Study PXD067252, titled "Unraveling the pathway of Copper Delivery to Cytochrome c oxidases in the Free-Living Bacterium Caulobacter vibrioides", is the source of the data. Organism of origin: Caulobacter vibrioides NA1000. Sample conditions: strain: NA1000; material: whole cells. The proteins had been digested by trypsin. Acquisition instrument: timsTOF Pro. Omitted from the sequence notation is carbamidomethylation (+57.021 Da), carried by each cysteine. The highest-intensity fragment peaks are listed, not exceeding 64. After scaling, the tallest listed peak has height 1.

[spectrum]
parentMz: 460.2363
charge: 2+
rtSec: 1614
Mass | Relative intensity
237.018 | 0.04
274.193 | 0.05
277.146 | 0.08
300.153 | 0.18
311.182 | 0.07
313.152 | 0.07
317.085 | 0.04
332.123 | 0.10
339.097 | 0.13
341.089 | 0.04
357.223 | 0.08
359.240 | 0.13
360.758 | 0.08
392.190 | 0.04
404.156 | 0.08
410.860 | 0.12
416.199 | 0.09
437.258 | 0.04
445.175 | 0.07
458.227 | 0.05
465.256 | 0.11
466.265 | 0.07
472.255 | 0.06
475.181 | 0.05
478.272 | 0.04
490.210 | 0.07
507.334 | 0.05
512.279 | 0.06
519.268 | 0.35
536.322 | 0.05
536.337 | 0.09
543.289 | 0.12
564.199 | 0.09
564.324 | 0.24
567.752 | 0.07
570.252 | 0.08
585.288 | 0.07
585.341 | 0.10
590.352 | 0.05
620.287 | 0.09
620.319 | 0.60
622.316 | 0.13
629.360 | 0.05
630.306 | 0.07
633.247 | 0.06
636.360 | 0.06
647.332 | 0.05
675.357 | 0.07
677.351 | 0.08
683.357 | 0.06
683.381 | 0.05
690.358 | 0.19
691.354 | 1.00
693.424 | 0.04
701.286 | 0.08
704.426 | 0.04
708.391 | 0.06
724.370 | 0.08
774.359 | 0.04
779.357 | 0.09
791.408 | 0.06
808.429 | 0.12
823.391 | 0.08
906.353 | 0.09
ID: DLATCALR [65%]; alternatively DIATCALR [30%]
Precursor neutral mass: 918.458 Da
Fragment ions (first sequence): y(3)+ (359.240) | y(4)+ (519.268) | y(5)+ (620.319) | y(6)+ (691.354) | b(3)+ (300.153) | internal ATCA (404.156)